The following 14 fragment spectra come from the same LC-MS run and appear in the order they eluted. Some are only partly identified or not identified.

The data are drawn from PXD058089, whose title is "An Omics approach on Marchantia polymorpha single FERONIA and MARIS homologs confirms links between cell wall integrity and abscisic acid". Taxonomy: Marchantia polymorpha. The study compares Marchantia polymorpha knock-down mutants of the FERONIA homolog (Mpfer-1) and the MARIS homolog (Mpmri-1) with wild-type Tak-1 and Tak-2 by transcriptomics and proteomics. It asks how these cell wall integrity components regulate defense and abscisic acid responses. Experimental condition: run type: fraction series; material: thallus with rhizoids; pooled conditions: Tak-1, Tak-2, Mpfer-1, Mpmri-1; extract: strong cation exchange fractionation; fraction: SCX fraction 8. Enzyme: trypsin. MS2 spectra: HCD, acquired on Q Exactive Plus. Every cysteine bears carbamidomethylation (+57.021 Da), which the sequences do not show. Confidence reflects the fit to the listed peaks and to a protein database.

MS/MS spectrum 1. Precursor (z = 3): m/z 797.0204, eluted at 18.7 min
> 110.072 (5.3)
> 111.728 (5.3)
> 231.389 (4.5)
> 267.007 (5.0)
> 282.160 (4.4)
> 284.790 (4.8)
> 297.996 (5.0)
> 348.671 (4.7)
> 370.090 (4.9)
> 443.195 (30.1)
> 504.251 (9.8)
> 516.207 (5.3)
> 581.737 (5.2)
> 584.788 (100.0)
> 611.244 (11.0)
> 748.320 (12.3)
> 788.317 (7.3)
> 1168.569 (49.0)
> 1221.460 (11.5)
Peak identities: no ion series assigned
Suggested sequence: unidentified

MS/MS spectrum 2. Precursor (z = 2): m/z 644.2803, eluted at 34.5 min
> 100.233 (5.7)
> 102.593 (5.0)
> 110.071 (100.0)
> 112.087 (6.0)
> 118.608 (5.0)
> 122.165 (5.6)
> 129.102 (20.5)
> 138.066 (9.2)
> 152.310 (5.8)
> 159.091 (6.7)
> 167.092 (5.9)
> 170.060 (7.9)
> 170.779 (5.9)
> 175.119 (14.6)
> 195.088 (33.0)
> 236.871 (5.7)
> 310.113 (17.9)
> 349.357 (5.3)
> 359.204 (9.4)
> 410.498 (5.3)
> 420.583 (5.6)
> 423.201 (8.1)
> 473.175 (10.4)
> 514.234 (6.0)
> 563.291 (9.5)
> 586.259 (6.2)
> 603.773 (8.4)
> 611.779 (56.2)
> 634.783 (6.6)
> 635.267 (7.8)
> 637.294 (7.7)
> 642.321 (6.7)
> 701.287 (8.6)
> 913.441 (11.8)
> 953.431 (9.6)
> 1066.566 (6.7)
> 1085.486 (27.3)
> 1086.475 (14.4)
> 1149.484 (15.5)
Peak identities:
imm. H 110.07
imm. R-NH3 112.09
a2 167.09
y1 175.12
b2 195.09
b3 310.11
y3-CH4SO 359.20
y3 423.20
b4 473.18
b5 586.26
prec-CH4SO²⁺ 611.78
prec-NH3²⁺ 635.27
y5-CH4SO 637.29
y5 701.29
y7-CH4SO 913.44
y9-CH4SO 1085.49
y9 1149.48
Suggested sequence: HGDYLYDM[+15.9949]TR isolated at M+1 (99%)
Calculated monoisotopic mass: 1285.5397 Da
Explained intensity: 67%
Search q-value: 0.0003

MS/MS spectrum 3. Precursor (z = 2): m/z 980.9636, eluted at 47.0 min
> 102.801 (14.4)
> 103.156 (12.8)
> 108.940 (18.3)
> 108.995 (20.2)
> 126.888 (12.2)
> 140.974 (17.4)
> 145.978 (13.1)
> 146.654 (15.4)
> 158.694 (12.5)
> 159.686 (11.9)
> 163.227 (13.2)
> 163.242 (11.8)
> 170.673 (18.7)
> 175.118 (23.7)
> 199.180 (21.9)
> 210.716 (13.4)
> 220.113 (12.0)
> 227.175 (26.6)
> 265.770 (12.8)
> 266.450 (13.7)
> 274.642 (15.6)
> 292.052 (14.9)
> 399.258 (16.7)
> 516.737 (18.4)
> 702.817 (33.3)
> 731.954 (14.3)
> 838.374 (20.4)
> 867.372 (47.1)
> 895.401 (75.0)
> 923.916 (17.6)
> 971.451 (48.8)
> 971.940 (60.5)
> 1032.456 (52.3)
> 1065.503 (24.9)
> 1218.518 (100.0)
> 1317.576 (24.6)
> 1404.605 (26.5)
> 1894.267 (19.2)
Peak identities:
y1 175.12
a2 199.18
b2 227.18
y9²⁺ 516.74
y13²⁺ 702.82
y7 838.37
y16²⁺ 867.37
y8 895.40
y17²⁺ 923.92
prec-H2O²⁺ 971.45
prec-NH3²⁺ 971.94
y9 1032.46
b10 1065.50
y11 1218.52
y12 1317.58
y13 1404.61
Suggested sequence: LLAEESVGEHGSSNNNFR isolated at M+1 (99%)
Calculated monoisotopic mass: 1958.9082 Da
Explained intensity: 66%
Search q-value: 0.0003

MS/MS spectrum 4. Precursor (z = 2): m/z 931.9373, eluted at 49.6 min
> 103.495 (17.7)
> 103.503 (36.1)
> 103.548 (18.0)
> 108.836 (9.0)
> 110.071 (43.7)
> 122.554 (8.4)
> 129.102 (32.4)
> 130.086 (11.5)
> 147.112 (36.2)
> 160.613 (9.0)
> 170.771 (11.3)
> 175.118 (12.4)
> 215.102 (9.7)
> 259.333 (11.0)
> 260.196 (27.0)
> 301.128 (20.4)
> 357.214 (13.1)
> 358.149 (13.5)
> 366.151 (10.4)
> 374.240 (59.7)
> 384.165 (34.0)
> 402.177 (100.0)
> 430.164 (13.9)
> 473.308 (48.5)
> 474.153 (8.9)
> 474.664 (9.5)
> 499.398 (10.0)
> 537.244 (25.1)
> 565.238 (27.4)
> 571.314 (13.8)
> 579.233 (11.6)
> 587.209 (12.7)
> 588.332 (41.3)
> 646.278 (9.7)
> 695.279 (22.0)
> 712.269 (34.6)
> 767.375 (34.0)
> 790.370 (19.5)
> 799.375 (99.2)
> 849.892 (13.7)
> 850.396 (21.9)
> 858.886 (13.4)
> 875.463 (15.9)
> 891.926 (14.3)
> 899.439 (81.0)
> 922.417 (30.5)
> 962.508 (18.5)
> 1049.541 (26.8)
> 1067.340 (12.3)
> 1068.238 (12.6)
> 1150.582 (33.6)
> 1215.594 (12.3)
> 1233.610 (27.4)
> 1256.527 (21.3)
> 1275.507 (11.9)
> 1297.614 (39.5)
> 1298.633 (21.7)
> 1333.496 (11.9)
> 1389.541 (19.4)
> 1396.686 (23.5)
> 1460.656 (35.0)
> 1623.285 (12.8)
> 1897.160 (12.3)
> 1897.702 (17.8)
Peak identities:
imm. H 110.07
y1-H2O 129.10
y1-NH3 130.09
y1 147.11
internal VD 215.10
y2 260.20
internal HY 301.13
y3-NH3 357.21
y3 374.24
b3-H2O 384.17
b3 402.18
y4 473.31
a4 537.24
b4 565.24
y5-NH3 571.31
b10-H2O²⁺ 579.23
y5 588.33
b12²⁺ 695.28
b5 712.27
y14-CH4SO²⁺ 767.38
y14-H2O²⁺ 790.37
y14²⁺ 799.38
y15²⁺ 849.89
y15²⁺ isotope 850.40
y8 875.46
prec-H2O²⁺ 922.42
y9 962.51
y10 1049.54
y11 1150.58
b11-H2O 1256.53
y12 1297.61
b12 1389.54
y13-CH4SO 1396.69
Suggested sequence: YTHYM[+15.9949]TSSTSVDVNLK isolated at M+1 (99%)
Calculated monoisotopic mass: 1860.8564 Da
Explained intensity: 67%
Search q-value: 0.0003

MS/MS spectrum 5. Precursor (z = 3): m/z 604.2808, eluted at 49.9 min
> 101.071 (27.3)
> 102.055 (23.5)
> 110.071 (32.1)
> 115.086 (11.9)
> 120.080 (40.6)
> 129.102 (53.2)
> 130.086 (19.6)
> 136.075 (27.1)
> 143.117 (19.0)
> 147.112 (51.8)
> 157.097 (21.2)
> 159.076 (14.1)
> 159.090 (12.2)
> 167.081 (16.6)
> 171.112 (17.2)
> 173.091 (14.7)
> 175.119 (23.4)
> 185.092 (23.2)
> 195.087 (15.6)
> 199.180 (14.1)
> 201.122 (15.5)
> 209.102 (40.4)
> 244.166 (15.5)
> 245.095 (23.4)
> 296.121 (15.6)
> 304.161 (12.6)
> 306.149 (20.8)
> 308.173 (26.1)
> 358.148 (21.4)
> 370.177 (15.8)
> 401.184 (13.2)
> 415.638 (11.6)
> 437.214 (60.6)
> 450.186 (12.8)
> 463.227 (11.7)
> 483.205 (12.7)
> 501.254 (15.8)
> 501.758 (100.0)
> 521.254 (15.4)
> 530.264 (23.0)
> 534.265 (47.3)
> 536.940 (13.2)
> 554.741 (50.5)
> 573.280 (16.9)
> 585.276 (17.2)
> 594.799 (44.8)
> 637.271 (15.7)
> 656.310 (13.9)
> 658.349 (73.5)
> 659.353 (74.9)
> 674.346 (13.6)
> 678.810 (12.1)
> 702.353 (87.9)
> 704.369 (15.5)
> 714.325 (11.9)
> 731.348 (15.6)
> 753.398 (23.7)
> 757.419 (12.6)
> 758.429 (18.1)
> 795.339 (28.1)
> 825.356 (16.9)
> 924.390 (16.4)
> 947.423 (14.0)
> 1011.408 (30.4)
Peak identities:
imm. E 102.06
imm. H 110.07
imm. W 159.09
y1 175.12
b2 209.10
y2 304.16
b3 308.17
b4 437.21
internal HVEP 463.23
b5 534.27
y9²⁺ 554.74
y4-CH4SO 573.28
y4 637.27
y12-NH3²⁺ 678.81
b7 702.35
y6-CH4SO 731.35
y6 795.34
y7 924.39
y8-CH4SO 947.42
y8 1011.41
Suggested sequence: AHVEPPAPSEGTWM[+15.9949]ER isolated at M+1 (80%) or AHVEPPAPSEGTW[+15.9949]MER isolated at M+1 (20%)
The site of the modification is ambiguous.

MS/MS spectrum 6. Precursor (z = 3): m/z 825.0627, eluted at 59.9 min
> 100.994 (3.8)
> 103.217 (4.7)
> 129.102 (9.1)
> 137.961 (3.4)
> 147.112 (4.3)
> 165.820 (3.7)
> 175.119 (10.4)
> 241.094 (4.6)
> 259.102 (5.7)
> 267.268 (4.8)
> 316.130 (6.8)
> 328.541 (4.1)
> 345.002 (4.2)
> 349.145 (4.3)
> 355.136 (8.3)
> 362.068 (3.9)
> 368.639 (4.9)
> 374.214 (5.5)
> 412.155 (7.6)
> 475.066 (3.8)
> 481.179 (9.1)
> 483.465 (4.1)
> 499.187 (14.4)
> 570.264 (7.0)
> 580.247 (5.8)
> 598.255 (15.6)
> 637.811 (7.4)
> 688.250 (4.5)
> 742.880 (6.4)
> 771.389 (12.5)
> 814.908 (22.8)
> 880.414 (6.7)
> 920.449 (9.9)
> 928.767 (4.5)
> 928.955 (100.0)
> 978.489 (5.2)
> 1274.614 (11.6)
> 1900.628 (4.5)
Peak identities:
y1 175.12
b4-H2O 241.09
b4 259.10
internal PMS 316.13
b6-H2O 355.14
y3 374.21
b7-H2O 412.16
b8-H2O 499.19
b9-H2O 598.26
y11²⁺ 637.81
y13²⁺ 742.88
y14²⁺ 771.39
y15²⁺ 814.91
y17-NH3²⁺ 920.45
y17²⁺ 928.96
y18²⁺ 978.49
y11 1274.61
Suggested sequence: SGGGGGGSVPMSGPISSGHQQYLAQR isolated at M+1 (90%)
Calculated monoisotopic mass: 2471.1612 Da
Explained intensity: 71%
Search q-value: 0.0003

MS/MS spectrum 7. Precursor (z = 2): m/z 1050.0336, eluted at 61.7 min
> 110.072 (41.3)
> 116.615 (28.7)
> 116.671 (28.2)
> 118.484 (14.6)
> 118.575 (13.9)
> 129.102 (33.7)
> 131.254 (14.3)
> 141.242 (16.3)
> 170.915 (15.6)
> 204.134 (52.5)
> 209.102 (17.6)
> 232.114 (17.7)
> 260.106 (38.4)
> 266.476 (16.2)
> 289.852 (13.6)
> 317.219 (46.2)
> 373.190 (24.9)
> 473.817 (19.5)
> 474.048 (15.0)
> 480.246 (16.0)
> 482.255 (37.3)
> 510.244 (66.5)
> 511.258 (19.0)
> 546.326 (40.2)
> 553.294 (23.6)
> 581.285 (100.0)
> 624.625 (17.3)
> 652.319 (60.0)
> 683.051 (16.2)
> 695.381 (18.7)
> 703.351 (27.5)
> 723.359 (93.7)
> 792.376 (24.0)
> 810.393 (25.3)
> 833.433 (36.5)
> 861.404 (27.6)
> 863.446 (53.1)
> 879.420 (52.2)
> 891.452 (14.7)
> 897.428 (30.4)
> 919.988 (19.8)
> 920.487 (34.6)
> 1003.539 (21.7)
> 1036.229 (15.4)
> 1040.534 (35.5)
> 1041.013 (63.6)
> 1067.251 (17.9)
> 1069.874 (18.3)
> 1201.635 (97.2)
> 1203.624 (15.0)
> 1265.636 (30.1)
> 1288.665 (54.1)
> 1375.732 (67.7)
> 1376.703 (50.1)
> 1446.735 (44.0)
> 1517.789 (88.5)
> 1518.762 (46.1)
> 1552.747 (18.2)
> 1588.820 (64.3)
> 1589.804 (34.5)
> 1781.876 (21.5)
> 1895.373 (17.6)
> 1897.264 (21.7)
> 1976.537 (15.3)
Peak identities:
imm. H 110.07
y1-H2O 129.10
y2 204.13
internal HA 209.10
a2 232.11
b2 260.11
y3 317.22
b3 373.19
a4 482.26
b4 510.24
y5 546.33
a5 553.29
b5 581.29
b6 652.32
b15-H2O²⁺ 703.35
b7 723.36
b8-H2O 792.38
b8 810.39
y8 833.43
y18²⁺ 863.45
b9-H2O 879.42
b9 897.43
y19²⁺ 919.99
y19²⁺ isotope 920.49
y10 1003.54
prec-H2O²⁺ 1040.53
prec-NH3²⁺ 1041.01
y12 1201.64
b13 1265.64
y13 1288.67
y14 1375.73
y15 1446.74
y16 1517.79
b16 1552.75
y17 1588.82
b18 1781.88
Suggested sequence: CVLHAAASSPTGLSAETQIGK isolated at M+1 (99%)
Calculated monoisotopic mass: 2097.0525 Da
Explained intensity: 74%
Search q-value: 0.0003

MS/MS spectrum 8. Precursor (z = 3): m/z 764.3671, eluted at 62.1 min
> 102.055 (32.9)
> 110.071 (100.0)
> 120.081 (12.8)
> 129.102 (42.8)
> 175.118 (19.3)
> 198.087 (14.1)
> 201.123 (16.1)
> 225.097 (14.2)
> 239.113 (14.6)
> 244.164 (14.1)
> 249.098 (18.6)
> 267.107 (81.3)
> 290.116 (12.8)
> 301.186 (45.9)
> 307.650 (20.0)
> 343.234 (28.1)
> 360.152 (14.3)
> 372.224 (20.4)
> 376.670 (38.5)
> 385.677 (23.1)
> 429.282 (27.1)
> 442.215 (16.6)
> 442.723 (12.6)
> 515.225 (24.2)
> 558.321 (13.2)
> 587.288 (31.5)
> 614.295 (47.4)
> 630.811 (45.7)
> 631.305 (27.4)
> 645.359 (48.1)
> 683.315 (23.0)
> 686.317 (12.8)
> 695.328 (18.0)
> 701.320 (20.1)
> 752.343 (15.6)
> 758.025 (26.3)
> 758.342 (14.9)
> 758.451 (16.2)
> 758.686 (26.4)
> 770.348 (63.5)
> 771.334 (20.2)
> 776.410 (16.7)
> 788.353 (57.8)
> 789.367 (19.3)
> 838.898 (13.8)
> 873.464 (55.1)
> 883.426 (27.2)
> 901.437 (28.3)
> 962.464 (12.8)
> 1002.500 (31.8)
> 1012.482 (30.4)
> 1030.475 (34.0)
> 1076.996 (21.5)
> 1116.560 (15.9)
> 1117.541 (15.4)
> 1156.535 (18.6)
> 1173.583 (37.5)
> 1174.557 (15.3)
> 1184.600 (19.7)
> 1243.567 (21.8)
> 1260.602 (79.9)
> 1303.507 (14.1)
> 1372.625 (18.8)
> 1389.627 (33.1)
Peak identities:
imm. E 102.06
imm. H 110.07
imm. F 120.08
y1-H2O 129.10
internal SL 201.12
a2 239.11
y2 244.16
b2-H2O 249.10
b2 267.11
y3 301.19
b5²⁺ 307.65
b7-H2O²⁺ 385.68
y4 429.28
b8-H2O²⁺ 442.22
b4 515.23
y5 558.32
y11²⁺ 587.29
b5 614.30
y12²⁺ 630.81
y6 645.36
b6-H2O 683.32
y13-H2O²⁺ 686.32
y13²⁺ 695.33
b6 701.32
prec-H2O³⁺ 758.03
y7 758.45
b7-H2O 770.35
b7 788.35
y16²⁺ 838.90
y8 873.46
b8-H2O 883.43
b8 901.44
y9 1002.50
y19²⁺ 1012.48
b9 1030.48
y20²⁺ 1077.00
y10 1116.56
b11-H2O 1156.54
y11 1173.58
b11 1174.56
y12-NH3 1243.57
y12 1260.60
y13-NH3 1372.63
y13 1389.63
Suggested sequence: HETFVSSLESGNEDLSEKGPK isolated at M+1 (99%)
Calculated monoisotopic mass: 2289.0761 Da
Explained intensity: 79%
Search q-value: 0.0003

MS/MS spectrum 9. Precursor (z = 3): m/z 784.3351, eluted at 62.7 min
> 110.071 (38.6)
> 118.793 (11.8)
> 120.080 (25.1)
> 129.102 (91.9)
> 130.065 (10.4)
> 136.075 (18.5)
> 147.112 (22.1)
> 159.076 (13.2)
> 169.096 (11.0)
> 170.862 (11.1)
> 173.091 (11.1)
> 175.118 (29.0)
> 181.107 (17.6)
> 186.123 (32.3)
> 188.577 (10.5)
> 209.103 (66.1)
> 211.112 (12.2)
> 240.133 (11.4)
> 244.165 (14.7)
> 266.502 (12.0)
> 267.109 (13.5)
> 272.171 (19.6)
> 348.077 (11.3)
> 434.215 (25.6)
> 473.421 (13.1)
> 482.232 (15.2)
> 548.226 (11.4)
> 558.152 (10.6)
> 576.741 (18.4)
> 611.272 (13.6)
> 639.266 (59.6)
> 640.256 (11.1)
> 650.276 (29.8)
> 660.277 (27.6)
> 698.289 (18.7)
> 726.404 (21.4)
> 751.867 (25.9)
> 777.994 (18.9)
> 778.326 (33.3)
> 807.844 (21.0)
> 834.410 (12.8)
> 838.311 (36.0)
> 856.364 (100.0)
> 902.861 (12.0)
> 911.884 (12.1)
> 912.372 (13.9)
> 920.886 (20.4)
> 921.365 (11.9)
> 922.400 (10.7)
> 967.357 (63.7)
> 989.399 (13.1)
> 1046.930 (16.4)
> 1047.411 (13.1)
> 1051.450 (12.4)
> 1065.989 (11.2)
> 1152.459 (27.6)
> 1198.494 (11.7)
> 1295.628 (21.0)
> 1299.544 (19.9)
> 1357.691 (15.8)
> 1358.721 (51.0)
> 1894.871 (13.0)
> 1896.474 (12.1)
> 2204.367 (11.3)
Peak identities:
imm. H 110.07
imm. F 120.08
b2 159.08
y1 175.12
internal GK 186.12
y3-NH3²⁺ 209.10
b3-H2O 240.13
internal HE 267.11
y3 434.22
y8²⁺ 548.23
y9²⁺ 576.74
a6 611.27
b6 639.27
y10²⁺ 650.28
y5-H2O 660.28
y16³⁺ 698.29
prec-H2O³⁺ 777.99
prec-NH3³⁺ 778.33
y12²⁺ 807.84
y6 838.31
y13²⁺ 856.36
y14-H2O²⁺ 911.88
y14-NH3²⁺ 912.37
y14²⁺ 920.89
b8 922.40
y7 967.36
y15²⁺ 989.40
y16²⁺ 1046.93
b9 1051.45
y9 1152.46
b10 1198.49
y10 1299.54
Suggested sequence: GTVDHEPWEFGKECEDVCR isolated at M+1 (99%)
Calculated monoisotopic mass: 2348.9790 Da
Explained intensity: 60%
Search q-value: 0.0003

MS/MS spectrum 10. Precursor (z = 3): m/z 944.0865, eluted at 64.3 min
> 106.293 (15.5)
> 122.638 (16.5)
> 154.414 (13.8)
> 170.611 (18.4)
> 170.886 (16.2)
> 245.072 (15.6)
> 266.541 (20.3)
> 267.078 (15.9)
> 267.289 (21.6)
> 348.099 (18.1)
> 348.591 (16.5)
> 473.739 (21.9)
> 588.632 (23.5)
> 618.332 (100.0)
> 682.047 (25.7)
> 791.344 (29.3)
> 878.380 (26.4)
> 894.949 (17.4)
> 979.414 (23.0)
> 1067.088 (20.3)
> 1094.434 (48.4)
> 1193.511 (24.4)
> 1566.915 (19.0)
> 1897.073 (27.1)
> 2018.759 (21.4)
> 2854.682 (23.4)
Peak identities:
b5 618.33
y6 791.34
y7 878.38
y8 979.41
y9 1094.43
y10 1193.51
Suggested sequence: RAYVQPNSSQNDEFVDTSDNNWSR isolated at M+1 (85%)
Calculated monoisotopic mass: 2828.2386 Da
Explained intensity: 39%
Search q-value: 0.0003

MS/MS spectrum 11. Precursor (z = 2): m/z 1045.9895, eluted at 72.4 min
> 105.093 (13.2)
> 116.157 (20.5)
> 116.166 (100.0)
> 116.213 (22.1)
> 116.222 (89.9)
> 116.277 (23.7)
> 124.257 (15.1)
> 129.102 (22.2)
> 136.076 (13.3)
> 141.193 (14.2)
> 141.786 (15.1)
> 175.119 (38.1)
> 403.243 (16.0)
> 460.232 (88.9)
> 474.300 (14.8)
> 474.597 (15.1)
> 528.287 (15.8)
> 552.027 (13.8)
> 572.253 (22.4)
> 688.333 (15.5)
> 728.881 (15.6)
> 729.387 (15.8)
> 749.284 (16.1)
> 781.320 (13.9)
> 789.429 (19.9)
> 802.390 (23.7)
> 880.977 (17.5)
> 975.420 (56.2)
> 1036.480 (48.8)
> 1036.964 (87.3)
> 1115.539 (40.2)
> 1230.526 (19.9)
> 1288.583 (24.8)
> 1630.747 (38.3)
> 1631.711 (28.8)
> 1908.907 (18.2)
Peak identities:
y1 175.12
y4 460.23
b6-NH3 572.25
y6 688.33
y7 802.39
b9 975.42
prec-H2O²⁺ 1036.48
prec-NH3²⁺ 1036.96
y10 1115.54
b12 1288.58
b15 1630.75
Suggested sequence: GGFNNVRDDAIENVEGPMR isolated at M+1 (90%)
Calculated monoisotopic mass: 2088.9647 Da
Explained intensity: 45%
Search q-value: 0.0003

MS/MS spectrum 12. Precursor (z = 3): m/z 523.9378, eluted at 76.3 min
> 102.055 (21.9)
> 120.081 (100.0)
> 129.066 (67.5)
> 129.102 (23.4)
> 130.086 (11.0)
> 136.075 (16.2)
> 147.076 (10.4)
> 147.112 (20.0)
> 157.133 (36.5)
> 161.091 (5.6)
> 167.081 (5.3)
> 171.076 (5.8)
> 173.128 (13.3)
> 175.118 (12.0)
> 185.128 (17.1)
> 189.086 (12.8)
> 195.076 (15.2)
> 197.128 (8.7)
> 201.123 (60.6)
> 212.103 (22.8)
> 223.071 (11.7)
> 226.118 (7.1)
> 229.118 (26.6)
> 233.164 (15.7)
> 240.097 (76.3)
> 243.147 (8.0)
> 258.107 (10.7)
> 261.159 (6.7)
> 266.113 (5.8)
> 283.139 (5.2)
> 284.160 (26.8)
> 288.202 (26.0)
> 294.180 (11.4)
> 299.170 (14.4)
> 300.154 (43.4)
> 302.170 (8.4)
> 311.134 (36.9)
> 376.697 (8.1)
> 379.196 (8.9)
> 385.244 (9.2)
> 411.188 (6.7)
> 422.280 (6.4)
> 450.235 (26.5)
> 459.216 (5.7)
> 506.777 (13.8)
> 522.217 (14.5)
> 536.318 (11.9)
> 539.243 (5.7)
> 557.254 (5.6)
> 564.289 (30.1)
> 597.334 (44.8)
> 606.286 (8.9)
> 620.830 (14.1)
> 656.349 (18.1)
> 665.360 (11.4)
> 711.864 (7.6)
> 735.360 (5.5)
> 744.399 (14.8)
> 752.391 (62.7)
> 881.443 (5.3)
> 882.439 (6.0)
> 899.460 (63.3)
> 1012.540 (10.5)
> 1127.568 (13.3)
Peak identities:
a1 102.06
imm. F 120.08
y1-H2O 129.10
y1-NH3 130.09
y1 147.11
internal AL-CO 157.13
internal AL 185.13
internal LD-CO 201.12
internal LD 229.12
internal IF-CO 233.16
b2-H2O 240.10
internal NK 243.15
b2 258.11
internal IF 261.16
y2 294.18
internal ALD 300.15
b3-H2O 311.13
y6²⁺ 376.70
y7²⁺ 450.24
internal SENK 459.22
y8²⁺ 506.78
y4 536.32
b5-H2O 539.24
b5 557.25
y9²⁺ 564.29
y10²⁺ 620.83
y11²⁺ 656.35
y5 665.36
y12-NH3²⁺ 711.86
y6-NH3 735.36
y6 752.39
y7-H2O 881.44
y7-NH3 882.44
y7 899.46
y8 1012.54
y9 1127.57
Suggested sequence: EQALDIFSENKFK isolated at M+1 (99%)
Calculated monoisotopic mass: 1567.7882 Da
Explained intensity: 67%
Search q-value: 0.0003

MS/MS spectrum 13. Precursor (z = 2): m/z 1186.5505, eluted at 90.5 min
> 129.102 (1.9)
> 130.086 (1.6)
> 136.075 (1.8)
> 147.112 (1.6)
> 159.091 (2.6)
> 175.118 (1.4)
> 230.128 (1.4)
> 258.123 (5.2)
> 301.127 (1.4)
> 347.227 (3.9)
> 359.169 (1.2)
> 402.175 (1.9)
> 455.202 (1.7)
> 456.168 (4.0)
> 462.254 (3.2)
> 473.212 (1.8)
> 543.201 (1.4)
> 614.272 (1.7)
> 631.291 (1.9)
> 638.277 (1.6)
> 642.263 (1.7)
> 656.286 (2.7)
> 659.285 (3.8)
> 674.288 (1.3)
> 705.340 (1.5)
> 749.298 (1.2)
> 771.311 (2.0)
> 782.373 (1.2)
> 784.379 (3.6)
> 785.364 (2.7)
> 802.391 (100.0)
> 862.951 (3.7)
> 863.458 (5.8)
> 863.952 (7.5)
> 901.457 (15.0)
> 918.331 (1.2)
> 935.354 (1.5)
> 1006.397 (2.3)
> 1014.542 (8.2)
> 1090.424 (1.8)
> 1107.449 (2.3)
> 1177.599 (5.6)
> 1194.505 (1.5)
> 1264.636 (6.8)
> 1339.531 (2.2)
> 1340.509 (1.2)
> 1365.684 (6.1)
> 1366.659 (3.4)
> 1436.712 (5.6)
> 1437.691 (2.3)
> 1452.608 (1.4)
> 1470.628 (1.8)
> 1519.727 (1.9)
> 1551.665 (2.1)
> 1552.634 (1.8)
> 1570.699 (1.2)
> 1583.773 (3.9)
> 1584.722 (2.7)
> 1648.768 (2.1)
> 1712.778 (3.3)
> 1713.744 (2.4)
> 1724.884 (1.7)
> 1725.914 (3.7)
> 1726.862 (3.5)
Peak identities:
y1-H2O 129.10
y1-NH3 130.09
imm. Y 136.08
y1 147.11
imm. W 159.09
a2 230.13
b2 258.12
internal NW 301.13
y3 347.23
b3 359.17
internal WTN 402.18
b4-H2O 455.20
internal PNED 456.17
y4 462.25
b4 473.21
internal PNEDS 543.20
a5 631.29
b5-NH3 642.26
internal PNEDSL 656.29
b5 659.29
y6 705.34
b6-NH3 771.31
y7-H2O 784.38
y7-NH3 785.36
y7 802.39
y8 901.46
b8 1006.40
y9 1014.54
b9-NH3 1090.42
b9 1107.45
y10 1177.60
y11 1264.64
b11-H2O 1339.53
b11-NH3 1340.51
y12 1365.68
y13 1436.71
b12-H2O 1452.61
b12 1470.63
Suggested sequence: AWTNWEM[+15.9949]ATSYLVPNEDSLK isolated at M+1 (99%)
Calculated monoisotopic mass: 2370.0838 Da
Explained intensity: 77%
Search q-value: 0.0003

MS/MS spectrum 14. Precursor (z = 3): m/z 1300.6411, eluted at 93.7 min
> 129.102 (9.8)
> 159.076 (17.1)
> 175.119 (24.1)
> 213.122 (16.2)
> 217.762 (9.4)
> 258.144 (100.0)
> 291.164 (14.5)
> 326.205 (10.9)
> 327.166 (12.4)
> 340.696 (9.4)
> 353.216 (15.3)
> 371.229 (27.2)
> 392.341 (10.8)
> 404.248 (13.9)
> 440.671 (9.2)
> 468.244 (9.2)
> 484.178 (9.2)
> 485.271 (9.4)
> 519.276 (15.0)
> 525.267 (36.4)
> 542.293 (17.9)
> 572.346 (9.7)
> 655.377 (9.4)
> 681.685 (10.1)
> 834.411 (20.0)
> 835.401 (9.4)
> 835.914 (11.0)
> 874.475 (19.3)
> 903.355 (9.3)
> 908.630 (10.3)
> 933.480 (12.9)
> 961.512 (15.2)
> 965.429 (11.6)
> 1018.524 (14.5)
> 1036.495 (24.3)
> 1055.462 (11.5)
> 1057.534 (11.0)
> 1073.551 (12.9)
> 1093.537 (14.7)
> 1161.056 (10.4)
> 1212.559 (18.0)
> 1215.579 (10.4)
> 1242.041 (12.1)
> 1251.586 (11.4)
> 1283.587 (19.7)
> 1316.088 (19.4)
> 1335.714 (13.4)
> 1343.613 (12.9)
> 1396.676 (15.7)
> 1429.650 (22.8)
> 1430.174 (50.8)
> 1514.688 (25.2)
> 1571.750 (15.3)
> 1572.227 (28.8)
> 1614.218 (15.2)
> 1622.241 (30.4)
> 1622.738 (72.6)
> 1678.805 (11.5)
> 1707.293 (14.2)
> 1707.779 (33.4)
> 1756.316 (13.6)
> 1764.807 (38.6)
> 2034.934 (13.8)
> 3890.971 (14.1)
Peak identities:
y1-H2O 129.10
b2 159.08
b3 258.14
y3 291.16
b4-H2O 353.22
b4 371.23
y4 404.25
b5-NH3 468.24
b5 485.27
y5 519.28
b6-NH3 525.27
b6 542.29
b7 655.38
y8 834.41
y15-NH3²⁺ 835.91
y19²⁺ 1036.50
y20²⁺ 1093.54
b22-H2O²⁺ 1161.06
y11 1212.56
b23²⁺ 1251.59
y12 1283.59
y13 1396.68
y25²⁺ 1429.65
y27²⁺ 1514.69
y28²⁺ 1571.75
y29²⁺ 1622.24
y29²⁺ isotope 1622.74
y30²⁺ 1678.81
y31²⁺ 1707.29
Suggested sequence: SAVINGITNGIDIEEWNPATDKYLASQYSLDDISGK isolated at M+2 (65%) or SAVINGITN[+0.9840]GIDIEEWNPATDKYLASQYSLDDISGK isolated at M+1 (15%) or SAVINGITNGIDIEEWN[+0.9840]PATDKYLASQYSLDDISGK isolated at M+1 (10%)
The 1 Da shift has two readings: isotope or deamidation.